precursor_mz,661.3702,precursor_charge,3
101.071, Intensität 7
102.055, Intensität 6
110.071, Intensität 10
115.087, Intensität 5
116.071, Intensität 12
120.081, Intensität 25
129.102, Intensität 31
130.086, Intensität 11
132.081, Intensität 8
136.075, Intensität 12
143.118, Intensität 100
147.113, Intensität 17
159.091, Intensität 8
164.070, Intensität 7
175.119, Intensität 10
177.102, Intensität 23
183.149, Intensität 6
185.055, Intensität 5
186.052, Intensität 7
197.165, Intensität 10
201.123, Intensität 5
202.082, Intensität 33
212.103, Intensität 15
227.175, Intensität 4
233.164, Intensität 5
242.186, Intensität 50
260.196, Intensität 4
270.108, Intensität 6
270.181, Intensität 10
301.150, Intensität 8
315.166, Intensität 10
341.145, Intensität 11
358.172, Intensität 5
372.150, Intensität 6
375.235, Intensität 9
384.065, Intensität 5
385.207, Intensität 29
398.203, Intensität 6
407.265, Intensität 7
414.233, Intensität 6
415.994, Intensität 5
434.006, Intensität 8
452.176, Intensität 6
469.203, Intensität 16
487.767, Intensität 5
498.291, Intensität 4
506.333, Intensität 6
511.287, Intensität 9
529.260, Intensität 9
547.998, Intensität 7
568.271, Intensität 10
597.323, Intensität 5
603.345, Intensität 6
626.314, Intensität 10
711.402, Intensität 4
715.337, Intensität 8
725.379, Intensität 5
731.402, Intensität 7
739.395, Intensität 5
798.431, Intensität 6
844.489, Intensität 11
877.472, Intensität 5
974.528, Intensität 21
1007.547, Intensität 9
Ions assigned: {"147.113": "y1 +K", "260.196": "y2 +I", "407.265": "y3 +F", "506.333": "y4 +V", "877.472": "y7 +NEQ", "974.528": "y8 +P", "487.767": "y8^2+", "270.181": "b2 +(+57.02)-LV", "385.207": "b3 +D", "498.291": "b4 +I", "798.431": "b7 +KGD", "129.102": "y1-H2O", "130.086": "y1-NH3", "143.118": "a1", "242.186": "a2", "212.103": "int PN", "270.108": "int GDP", "301.150": "int KGD", "341.145": "int PNE", "372.150": "int NEQ", "398.203": "int KGDP", "414.233": "int DIKG", "469.203": "int PNEQ", "568.271": "int PNEQV", "715.337": "int PNEQVF", "101.071": "imm Q", "102.055": "imm E", "120.081": "imm F"}
Proposed sequence: (+57.02)-LVDIKGDPIPNEQVFIK
Reliability: 0.75
Observed mass: 1981.089 Da

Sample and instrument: This one is from Rattus norvegicus. Recorded for this sample: method: nanoLC-MS/MS, data-dependent acquisition, label-free. Peptides were produced with trypsin as the protease.